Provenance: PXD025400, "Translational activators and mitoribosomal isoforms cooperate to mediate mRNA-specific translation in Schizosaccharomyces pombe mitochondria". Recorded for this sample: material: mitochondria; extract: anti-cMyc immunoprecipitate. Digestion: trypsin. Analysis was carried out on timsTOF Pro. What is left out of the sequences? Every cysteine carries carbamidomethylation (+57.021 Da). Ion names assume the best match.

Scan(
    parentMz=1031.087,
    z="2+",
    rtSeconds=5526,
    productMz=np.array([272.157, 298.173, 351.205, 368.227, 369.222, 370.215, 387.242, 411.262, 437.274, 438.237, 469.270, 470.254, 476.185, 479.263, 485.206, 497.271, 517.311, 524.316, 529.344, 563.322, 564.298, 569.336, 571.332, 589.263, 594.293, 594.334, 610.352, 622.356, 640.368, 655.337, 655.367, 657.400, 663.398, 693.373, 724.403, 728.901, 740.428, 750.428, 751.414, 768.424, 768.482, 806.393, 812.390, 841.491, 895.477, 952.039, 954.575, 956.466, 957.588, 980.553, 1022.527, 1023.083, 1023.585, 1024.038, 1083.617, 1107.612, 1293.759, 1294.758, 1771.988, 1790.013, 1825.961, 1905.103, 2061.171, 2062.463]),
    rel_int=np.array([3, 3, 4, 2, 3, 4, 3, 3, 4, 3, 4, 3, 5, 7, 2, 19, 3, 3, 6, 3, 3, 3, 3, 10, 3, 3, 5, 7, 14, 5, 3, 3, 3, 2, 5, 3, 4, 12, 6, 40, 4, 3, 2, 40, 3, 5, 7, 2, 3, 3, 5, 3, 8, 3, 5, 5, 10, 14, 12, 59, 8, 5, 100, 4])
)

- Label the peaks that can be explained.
  529.34: y4
657.40: y5
841.49: y7
954.58: y8
1083.62: y9
1293.76: y11
1790.01: y16
952.04: y17^2
272.16: b3
569.34: b6
640.37: b7
768.42: b8
1107.61: b11
1771.99: y16-H2O
351.21: b4-H2O
622.36: b7-H2O
750.43: b8-H2O
740.43: a8
2061.17: precursor
411.26: LPLS internal
497.27: PLSAQ internal
1294.76: y11 isotope

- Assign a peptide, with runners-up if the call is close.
  GTLPLSAQPLELPSQQLLR
Probability: 99%

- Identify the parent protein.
  Chromatin structure-remodeling complex subunit rsc58 (rsc58, Q10412), residues 347 to 365.

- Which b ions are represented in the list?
  b3, b6, b7, b8 and b11.

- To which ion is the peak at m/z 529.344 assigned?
  Peak m/z 529.344 -> y4: the last 4 residues (QLLR), charge 1+.